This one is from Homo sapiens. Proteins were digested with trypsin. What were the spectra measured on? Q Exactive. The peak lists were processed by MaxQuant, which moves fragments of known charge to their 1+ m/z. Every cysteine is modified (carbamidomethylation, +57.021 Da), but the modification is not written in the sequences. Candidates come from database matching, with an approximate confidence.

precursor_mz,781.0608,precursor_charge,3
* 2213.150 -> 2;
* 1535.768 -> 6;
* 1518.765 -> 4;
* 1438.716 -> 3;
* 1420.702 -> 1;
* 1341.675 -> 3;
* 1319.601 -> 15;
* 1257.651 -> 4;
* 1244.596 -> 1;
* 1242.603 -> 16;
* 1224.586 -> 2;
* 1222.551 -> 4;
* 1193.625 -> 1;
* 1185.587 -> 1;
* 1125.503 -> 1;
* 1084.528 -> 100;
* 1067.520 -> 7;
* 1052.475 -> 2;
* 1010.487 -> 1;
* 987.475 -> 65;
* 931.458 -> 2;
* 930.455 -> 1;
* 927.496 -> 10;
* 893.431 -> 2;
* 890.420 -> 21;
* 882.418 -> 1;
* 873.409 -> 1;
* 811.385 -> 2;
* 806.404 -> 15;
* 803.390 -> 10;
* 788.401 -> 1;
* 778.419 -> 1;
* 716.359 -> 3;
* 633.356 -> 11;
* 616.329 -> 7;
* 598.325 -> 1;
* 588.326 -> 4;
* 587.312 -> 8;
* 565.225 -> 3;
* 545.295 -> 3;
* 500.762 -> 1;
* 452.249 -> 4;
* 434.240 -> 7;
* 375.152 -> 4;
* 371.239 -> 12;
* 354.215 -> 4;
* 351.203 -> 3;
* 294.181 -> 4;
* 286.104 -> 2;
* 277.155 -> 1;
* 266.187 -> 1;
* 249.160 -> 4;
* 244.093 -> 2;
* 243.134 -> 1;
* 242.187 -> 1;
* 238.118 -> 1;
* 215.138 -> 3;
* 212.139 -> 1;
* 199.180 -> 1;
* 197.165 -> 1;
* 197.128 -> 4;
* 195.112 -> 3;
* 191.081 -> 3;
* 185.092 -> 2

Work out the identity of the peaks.
y3 371.239
y5 587.312
y6 716.359
y7 803.390
y8 890.420
y9 987.475
y10 1084.528
y11 1185.587
y12 1242.603
y13 1341.675
y14 1438.716
y15 1535.768
b2 242.187
b5 545.295
b6 616.329
b7 806.404
b9^2 500.762
b12 1257.651
y3-NH3 354.215
y8-NH3 873.409
y12-H2O 1224.586
y14-H2O 1420.702
y15-NH3 1518.765
b6-H2O 598.325
b7-H2O 788.401
internal-PS 185.092
internal-PP 195.112
internal-PV 197.128
internal-PPV 294.181
internal-PPVG 351.203
internal-SSEA 375.152
internal-PPVGT 452.249

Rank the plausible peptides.
#1 KISSEAW(+3.99)PPVGTPPSSESEPVR (prob. 90%)

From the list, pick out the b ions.
b2, b5, b6, b7, b9 and b12.

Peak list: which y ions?
y3, y5, y6, y7, y8, y9, y10, y11, y12, y13, y14 and y15.

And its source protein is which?
Hematopoietic lineage cell-specific protein (HCLS1, P14317), residues 297 to 318.

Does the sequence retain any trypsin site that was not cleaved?
1, after K1.